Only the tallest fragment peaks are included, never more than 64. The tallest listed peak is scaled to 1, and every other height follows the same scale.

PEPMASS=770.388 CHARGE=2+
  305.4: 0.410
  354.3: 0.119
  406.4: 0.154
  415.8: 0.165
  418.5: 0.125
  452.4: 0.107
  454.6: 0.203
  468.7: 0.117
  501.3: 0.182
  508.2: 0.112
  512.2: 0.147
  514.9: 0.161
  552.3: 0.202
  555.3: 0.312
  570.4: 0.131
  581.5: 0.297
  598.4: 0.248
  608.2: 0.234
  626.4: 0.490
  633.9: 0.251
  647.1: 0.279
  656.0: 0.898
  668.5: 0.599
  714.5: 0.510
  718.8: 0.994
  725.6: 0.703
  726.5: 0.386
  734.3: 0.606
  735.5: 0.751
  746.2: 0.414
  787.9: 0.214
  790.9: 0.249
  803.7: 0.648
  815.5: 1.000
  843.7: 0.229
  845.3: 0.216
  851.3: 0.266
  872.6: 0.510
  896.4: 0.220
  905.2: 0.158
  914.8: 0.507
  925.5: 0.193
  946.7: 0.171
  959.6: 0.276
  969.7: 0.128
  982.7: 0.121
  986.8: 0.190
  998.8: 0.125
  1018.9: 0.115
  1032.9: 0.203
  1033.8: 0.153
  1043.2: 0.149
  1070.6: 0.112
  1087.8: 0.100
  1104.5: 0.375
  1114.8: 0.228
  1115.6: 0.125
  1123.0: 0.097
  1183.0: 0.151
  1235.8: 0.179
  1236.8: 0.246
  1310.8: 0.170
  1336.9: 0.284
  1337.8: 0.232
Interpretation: [+27.9949]-NSPVEAVFSYLTGK - highly likely / NS[+27.9949]PVEAVFSYLTGK - less likely
Chemical formula: C70H106N16O23
Theoretical neutral mass: 1538.7617 Da
Matched intensity: 41%
Protein match: Nuclear pore complex protein Nup98-Nup96 (NUP98, P52948)
Taxon: Homo sapiens
Measured neutral mass: 1538.761 Da
Fragment matches (first sequence):
305.4 → y_3
418.5 → y_4
555.3 → b_5
581.5 → y_5
626.4 → b_6
656.0 → y_12++
668.5 → y_6
725.6 → b_7
726.5 → b_7 iso1
815.5 → y_7
872.6 → b_8
914.8 → y_8
959.6 → b_9
1114.8 → y_10
1115.6 → y_10 iso1
1235.8 → b_11
1310.8 → y_12
1336.9 → b_12
1337.8 → b_12 iso1

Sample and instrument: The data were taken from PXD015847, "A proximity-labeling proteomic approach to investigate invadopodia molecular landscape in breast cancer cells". The biological source of the sample is Homo sapiens. Conditions of this sample: strain: MDA-MB-231; material: cells; extract: avidin pulldown of biotinylated proteins. Cleaved with trypsin. The peptides were measured on LTQ Orbitrap Velos. The fragment scans are low resolution (about ±0.5 m/z).